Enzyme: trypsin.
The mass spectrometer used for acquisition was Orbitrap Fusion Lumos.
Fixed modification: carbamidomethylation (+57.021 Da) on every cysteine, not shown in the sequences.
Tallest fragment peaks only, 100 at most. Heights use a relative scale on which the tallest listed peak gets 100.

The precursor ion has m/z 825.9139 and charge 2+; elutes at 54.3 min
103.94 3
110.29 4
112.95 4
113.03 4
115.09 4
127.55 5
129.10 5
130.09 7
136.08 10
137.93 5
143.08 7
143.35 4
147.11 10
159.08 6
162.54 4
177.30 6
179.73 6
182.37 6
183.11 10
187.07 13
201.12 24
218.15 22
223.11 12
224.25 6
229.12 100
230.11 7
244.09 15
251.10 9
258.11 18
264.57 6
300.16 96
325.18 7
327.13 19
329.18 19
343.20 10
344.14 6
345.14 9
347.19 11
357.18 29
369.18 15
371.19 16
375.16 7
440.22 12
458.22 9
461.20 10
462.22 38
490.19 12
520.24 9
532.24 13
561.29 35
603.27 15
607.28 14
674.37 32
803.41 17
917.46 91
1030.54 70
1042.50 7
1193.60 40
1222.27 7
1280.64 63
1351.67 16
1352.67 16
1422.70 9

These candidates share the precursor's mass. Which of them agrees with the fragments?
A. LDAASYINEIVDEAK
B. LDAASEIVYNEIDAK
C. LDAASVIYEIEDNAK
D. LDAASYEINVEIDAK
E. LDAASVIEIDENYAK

A

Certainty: 99%
Fragment assignments: y1 at 147.11, y2 at 218.15, y3 at 347.19, y4 at 462.22, y5 at 561.29, y6 at 674.37, y7 at 803.41, y8 at 917.46, y9 at 1030.54, y10 at 1193.60, y11 at 1280.64, y12 at 1351.67, y13 at 1422.70, b2 at 229.12, b3 at 300.16, b4 at 371.19, b5 at 458.22, y1-H2O at 129.10, y1-NH3 at 130.09, y3-H2O at 329.18, b5-H2O at 440.22, b6-H2O at 603.27, a2 at 201.12, a4 at 343.20, AA-CO internal at 115.09, AA internal at 143.08, AS internal at 159.08, DA internal at 187.07, SY-CO internal at 223.11, AAS internal at 230.11, NE internal at 244.09, SY internal at 251.10, DAA internal at 258.11, VDE internal at 344.14, DAAS internal at 345.14, INE internal at 357.18, YINE internal at 520.24, imm(Y) at 136.08, y12 M+1 at 1352.67